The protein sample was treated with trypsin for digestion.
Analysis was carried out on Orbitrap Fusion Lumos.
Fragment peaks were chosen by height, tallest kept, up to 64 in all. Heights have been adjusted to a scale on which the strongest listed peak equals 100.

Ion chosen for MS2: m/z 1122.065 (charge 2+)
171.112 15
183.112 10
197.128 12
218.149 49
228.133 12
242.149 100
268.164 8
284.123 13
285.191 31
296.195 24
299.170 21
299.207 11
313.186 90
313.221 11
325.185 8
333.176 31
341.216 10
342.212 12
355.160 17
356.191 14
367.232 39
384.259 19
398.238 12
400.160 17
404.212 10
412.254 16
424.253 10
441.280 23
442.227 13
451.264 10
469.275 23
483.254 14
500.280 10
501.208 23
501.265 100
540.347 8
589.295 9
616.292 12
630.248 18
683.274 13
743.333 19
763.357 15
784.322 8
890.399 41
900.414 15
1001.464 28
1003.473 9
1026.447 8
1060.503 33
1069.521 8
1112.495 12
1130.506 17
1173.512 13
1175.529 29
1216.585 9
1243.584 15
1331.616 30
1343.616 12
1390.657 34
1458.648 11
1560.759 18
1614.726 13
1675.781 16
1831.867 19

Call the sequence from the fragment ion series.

The neutral mass calculated from the precursor m/z 1122.065 and charge 2+ is 2242.115 Da.

We read the y series from the C-terminus, starting from water plus a proton (19.018):
y2 218.149: +199.131 = a gap (could be A + K, in either order)
y3 333.176: +115.027 = a mass that would fit D
y4 404.212: +71.036 = A
y5 501.265: +97.053 = P
y6 616.292: +115.027 = D
y7 763.357: +147.065 = F
y8 900.414: +137.057 = H
y9 1001.464: +101.050 = T
y10 1130.506: +129.042 = E
y11 1243.584: +113.078 = L/I
y12 1390.657: +147.073 = F
y14 1560.759: +170.102 = a gap (could be A + V, or G + L/I, in either order)
y15 1675.781: +115.022 = D
y? 1831.867: +156.086 = a gap (could be R, or G + V, in either order)
MH+ exceeds the last y ion by 411.26, corresponding to a gap, left open

From a start of one proton (1.007), the b ions read from the N-terminal end:
b? 242.149: +241.142 = a gap (could be L/I + Q, in either order)
b? 313.186: +71.037 = A
b? 412.254: +99.068 = V
b? 469.275: +57.021 = G

The complement of y 1675.781 lies 99.07 from b 469.275: V

Combined: [241.142]AVGVD[170.102]FLETHFDPA[115.027][199.131]. These steps give only the mass of each gap. I and L are not distinguished.

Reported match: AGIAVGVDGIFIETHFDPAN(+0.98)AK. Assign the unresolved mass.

241.142 Da is AGI, whose residues add up to 241.143.
170.102 Da is GI, whose residues add up to 170.106.
115.027 Da is N(+0.98), whose residues add up to 115.027.
199.131 Da is AK, whose residues add up to 199.132.
Whole peptide: calculated 2242.127 Da, measured 2242.115.

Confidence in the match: 99%
Ions assigned:
171.11,int. GI
218.15,y2
228.13,int. AVG
242.15,b3
284.12,int. DPA
285.19,a4
313.19,b4
333.18,y3
341.22,int. GIAV
355.16,int. PAN(+0.98)A
384.26,a5
400.16,int. HFD
404.21,y4
412.25,b5
441.28,a6
451.26,b6-H2O
469.28,b6
501.21,int. THFD
501.27,y5
616.29,y6
763.36,y7
900.41,y8
1001.46,y9
1112.50,y10-H2O
1130.51,y10
1243.58,y11
1390.66,y12
1560.76,y14
1675.78,y15
1831.87,y17